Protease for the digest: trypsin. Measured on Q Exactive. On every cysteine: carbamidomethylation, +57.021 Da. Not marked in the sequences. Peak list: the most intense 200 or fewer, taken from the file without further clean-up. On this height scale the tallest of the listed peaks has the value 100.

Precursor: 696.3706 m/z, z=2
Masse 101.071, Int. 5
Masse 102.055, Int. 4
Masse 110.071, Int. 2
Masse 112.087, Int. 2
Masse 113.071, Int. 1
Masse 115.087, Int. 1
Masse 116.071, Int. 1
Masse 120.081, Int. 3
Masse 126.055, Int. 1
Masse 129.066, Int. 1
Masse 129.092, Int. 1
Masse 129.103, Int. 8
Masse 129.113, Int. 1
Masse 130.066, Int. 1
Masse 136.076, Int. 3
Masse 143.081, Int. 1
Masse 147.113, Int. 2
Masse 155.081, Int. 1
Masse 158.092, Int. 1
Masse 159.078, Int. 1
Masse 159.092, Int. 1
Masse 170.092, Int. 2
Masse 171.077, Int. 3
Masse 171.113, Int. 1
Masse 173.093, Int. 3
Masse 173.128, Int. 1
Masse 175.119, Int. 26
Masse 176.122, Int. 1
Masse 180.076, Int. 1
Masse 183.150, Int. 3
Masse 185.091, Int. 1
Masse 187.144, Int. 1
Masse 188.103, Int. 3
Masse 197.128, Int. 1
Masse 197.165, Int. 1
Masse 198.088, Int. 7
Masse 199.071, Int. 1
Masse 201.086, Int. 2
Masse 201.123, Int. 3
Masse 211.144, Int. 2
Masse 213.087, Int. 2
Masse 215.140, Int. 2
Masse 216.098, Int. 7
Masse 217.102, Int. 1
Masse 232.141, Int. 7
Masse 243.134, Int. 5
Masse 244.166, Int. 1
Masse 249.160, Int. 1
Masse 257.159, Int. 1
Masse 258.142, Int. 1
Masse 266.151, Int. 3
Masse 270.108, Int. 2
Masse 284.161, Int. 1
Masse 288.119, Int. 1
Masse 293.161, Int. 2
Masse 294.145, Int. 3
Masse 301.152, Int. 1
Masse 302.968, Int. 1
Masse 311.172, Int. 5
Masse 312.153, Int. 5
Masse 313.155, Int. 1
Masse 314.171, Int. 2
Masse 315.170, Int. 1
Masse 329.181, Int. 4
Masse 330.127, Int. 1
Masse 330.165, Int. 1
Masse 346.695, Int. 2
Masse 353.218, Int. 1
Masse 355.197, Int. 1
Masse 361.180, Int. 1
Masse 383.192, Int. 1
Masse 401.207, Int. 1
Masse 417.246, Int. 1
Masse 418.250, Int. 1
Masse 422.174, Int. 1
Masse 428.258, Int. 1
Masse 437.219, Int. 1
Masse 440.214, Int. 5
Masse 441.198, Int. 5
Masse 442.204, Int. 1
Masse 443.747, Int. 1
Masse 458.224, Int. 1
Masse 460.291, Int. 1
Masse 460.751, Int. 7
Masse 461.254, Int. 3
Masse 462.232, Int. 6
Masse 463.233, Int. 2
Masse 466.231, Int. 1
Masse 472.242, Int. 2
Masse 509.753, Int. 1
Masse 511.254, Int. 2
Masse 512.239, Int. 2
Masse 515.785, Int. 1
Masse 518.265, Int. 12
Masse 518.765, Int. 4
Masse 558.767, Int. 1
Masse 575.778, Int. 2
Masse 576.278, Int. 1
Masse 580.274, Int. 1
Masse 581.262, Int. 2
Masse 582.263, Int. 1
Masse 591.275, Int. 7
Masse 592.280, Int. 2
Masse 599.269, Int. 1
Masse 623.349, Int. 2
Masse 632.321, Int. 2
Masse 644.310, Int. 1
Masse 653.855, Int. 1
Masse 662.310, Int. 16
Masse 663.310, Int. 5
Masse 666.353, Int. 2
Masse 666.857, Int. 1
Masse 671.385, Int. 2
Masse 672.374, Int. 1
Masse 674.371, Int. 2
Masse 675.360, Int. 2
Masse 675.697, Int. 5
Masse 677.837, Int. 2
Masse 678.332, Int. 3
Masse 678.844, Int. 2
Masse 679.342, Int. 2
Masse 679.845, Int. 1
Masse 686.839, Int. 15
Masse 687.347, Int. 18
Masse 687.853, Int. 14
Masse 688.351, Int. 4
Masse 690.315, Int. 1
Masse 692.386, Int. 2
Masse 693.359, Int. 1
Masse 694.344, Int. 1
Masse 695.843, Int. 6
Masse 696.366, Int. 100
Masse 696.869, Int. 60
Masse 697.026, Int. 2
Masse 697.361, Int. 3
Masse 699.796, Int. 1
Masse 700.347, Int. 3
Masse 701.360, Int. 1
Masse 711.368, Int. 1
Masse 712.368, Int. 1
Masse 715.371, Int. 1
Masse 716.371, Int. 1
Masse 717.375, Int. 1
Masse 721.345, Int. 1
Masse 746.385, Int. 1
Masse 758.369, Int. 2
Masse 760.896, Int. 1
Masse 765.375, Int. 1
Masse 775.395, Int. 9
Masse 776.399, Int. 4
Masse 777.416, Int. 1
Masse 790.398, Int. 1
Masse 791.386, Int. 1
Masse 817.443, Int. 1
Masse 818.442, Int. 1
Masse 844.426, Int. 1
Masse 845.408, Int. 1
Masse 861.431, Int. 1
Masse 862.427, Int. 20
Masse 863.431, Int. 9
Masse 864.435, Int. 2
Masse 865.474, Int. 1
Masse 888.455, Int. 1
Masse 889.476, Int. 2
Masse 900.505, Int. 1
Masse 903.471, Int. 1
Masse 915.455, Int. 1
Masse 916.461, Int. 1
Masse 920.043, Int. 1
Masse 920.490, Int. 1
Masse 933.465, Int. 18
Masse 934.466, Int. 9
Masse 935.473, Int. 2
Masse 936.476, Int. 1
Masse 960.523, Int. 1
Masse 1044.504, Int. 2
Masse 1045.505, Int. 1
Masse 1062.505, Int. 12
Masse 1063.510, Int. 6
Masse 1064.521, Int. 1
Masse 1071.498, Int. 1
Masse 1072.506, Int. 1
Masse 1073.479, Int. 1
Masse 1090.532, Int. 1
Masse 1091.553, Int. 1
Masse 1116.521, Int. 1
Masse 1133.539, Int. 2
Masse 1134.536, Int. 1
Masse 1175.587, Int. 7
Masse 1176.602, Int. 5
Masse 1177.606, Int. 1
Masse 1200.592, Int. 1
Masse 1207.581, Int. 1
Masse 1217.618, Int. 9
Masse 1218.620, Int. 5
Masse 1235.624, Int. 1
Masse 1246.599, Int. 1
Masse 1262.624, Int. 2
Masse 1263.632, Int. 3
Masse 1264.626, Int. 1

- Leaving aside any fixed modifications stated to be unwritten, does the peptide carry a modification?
  None to report.

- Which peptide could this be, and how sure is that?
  {"KIDDLDRVFDR": "99%"}

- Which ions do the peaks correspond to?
  112.087  immonium R-NH3
120.081  immonium F
129.113  immonium R
158.092  y1-NH3
175.119  y1
176.122  y1 iso1
284.161  b5-H2O^2
346.695  y5^2
437.219  y3
460.751  y7^2
461.254  y7^2 iso1
472.242  b4
509.753  y8-NH3^2
518.265  y8^2
518.765  y8^2 iso1
575.778  y9^2
576.278  y9^2 iso1
632.321  y10^2
674.371  y5-H2O
675.360  y5-NH3
692.386  y5
696.366  precursor^2
696.869  precursor^2 iso1
700.347  b6
903.471  y7-NH3
920.490  y7
1200.592  b10-NH3
1217.618  b10
1218.620  b10 iso1
1246.599  y10-NH3
1263.632  y10
1264.626  y10 iso1
Probably mixed in: QSLEASLAETEGR (2+, m/z 695.84): b2 216.098, y2 232.141, b3 329.181, y3 361.180, b4 458.224, y4 462.232, y5 591.275, y6 662.310, y7 775.395, y8 862.427, y9 933.465, y10 1062.505, y11 1175.587, y12 1262.624